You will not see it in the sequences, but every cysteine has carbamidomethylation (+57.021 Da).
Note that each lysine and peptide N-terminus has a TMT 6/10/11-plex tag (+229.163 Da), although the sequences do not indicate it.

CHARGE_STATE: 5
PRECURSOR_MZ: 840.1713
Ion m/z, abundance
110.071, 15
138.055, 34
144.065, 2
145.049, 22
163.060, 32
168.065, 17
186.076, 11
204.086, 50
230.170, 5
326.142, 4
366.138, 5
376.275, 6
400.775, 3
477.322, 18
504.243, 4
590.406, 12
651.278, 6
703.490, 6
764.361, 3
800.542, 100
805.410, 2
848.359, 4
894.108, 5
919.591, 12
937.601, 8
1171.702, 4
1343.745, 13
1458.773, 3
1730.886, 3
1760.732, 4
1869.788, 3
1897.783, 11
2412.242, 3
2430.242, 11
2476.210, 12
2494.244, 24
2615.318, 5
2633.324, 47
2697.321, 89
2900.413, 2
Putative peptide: CNM[Oxidation]IN[Glycan:HexNAc2Hex8]GTDGDSFHPLITK
Confidence: 90%
Chemical formula: C165[13C]8H280N28[15N]2O84S2 | Matched intensity: 73% | Backbone bonds with an ion: 12 of 17 | Stretches of unproven order: C1-N2, N5-T7, G9-D10, S11-F12
Peaks accounted for: 110.071 H immonium, 138.055 HexNAc fragment oxonium, 144.065 HexNAc fragment oxonium, 168.065 HexNAc-2H2O oxonium, 186.076 HexNAc-H2O oxonium, 204.086 HexNAc oxonium, 230.170 tag ion, 366.138 HexHexNAc oxonium, 376.275 y1, 400.775 y5^2, 477.322 y2, 504.243 b2, 590.406 y3, 651.278 b3, 703.490 y4, 764.361 b4, 800.542 y5, 919.591 y6-18, 937.601 y6, 1171.702 y8, 1343.745 y10, 1458.773 y11, 1730.886 y14, 2494.244 Y0, 2697.321 Y1, 2900.413 Y2

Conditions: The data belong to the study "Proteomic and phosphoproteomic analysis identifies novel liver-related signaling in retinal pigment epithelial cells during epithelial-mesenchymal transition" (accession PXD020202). This sample is of Homo sapiens origin. The proteins underwent trypsin digestion. Spectra were acquired on Q Exactive. Fragment m/z values are singly charged equivalents where a charge could be assigned, and as recorded otherwise.